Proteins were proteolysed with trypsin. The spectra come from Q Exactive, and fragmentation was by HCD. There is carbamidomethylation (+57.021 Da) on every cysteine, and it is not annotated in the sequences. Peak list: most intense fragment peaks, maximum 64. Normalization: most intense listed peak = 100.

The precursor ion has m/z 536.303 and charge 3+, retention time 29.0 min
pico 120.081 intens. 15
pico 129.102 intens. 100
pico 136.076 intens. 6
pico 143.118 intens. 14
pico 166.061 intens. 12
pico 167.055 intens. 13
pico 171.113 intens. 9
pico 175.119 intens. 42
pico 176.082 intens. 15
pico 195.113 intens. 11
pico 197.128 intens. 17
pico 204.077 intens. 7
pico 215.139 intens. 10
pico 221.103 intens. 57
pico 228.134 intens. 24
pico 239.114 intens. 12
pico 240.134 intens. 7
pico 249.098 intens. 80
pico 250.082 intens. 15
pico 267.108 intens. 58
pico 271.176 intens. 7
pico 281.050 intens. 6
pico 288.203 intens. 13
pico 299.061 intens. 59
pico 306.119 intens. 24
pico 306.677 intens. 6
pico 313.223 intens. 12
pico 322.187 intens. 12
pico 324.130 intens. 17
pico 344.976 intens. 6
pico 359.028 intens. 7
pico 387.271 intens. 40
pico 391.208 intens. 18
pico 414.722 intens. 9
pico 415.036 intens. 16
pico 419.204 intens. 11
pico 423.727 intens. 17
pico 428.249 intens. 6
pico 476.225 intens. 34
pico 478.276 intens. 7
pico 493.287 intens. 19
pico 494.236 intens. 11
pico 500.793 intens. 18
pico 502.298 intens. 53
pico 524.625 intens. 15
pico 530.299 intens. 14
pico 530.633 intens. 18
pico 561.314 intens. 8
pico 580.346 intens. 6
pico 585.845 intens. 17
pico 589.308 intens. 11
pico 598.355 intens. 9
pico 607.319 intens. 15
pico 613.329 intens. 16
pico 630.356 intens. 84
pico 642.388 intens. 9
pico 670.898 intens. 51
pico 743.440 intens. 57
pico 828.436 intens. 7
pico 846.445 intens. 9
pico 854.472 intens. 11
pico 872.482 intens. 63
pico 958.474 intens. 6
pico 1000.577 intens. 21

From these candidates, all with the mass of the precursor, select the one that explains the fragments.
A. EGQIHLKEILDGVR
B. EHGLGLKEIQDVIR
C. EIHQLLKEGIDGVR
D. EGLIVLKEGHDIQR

Answer: B
b and y ions matched to peaks: 1 for A, 16 for B, 1 for C and 1 for D.

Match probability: 99%
Fragment annotation:
- 143.118: int GL-CO
- 171.113: int GL
- 175.119: y1
- 228.134: int GLG
- 239.114: a2
- 249.098: b2-H2O
- 267.108: b2
- 271.176: y2-NH3
- 288.203: y2
- 306.119: b3-H2O
- 306.677: y5-H2O++
- 324.130: b3
- 387.271: y3
- 419.204: b4-H2O
- 423.727: b8-H2O++
- 428.249: int GLKE
- 476.225: b5-H2O
- 493.287: y13+++
- 494.236: b5
- 500.793: y8++
- 502.298: y4
- 530.299: p-H2O+++
- 530.633: p-H2O+++ 13C
- 585.845: y10++
- 589.308: b6-H2O
- 607.319: b6
- 613.329: y5-NH3
- 630.356: y5
- 642.388: y11++
- 670.898: y12++
- 743.440: y6
- 846.445: b8-H2O
- 854.472: y7-H2O
- 872.482: y7
- 1000.577: y8